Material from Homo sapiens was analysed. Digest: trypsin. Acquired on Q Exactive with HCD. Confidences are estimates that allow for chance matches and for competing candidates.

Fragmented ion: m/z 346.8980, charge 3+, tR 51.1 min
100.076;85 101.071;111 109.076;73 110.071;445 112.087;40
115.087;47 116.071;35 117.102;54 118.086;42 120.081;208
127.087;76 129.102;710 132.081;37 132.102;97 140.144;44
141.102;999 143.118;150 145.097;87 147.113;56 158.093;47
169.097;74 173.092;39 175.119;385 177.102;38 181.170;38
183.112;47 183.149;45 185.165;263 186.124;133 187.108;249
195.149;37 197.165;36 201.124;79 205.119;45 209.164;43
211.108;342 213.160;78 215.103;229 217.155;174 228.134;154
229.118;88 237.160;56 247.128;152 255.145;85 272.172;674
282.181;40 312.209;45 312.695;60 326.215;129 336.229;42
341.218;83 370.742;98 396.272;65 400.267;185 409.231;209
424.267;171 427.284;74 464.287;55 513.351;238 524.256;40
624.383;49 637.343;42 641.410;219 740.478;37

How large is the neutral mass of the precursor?
Mass (neutral) 1037.672 Da, computed as (m/z − 1.00728) × 3.

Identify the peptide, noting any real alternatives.
KAVVQLKPR
Probability: 99%

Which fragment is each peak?
141.10 b3-H2O^2 | 272.17 y2 | 175.12 y1 | 513.35 y4 | 641.41 y5 | 400.27 y3 | 101.07 imm(Q) | 370.74 y6^2 | 255.15 y2-NH3 | 341.22 precursor-NH3^3 | 312.70 y5-NH3^2 | 624.38 y5-NH3 | 183.11 b2-NH3 | 158.09 y1-NH3 | 282.18 b3-NH3 | 112.09 imm(R-NH3) | 740.48 y6

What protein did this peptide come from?
Plectin (PLEC, Q15149), residues 926 to 934.